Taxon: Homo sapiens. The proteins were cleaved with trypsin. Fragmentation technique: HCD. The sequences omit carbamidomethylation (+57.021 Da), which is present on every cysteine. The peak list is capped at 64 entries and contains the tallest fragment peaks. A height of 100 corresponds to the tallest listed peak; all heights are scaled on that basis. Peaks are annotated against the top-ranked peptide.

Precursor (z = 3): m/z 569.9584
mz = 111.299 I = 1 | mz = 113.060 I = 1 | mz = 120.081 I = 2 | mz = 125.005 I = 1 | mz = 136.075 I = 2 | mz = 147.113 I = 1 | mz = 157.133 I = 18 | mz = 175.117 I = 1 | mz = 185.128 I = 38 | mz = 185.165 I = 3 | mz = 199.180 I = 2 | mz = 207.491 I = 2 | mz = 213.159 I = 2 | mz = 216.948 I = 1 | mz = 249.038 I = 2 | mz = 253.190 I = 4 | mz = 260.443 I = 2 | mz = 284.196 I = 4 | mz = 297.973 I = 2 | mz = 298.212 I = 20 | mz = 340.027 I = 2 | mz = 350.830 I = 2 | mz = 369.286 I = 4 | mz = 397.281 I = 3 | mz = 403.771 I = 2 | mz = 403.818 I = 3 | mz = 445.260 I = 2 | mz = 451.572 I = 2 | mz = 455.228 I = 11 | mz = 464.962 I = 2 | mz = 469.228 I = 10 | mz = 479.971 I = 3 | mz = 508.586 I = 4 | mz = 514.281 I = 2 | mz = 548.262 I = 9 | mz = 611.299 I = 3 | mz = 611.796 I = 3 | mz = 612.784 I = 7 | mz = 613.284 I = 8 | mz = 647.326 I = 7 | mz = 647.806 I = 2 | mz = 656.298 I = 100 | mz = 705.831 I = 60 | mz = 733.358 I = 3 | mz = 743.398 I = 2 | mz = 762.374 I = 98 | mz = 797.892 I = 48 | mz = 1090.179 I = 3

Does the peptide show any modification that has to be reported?
None.

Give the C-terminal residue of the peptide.
Residue: arginine (R).

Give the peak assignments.
175.117 is y1 +R, 455.228 is y7(2+), 548.262 is y9(2+) +AD, 612.784 is y10(2+) +E, 656.298 is y11(2+) +S, 705.831 is y12(2+) +V, 762.374 is y13(2+) +L, 508.586 is y13(3+), 797.892 is y14(2+) +A, 185.128 is b2 +IA, 298.212 is b3 +L, 397.281 is b4 +V, 157.133 is a2, 369.286 is a4, 185.165 is int. LV-CO, 213.159 is int. LV, 284.196 is int. ALV, 120.081 is F immonium, 613.284 is y10(2+) M+1

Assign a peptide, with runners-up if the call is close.
#1 IALVSEADSESRFQR	confident, 99%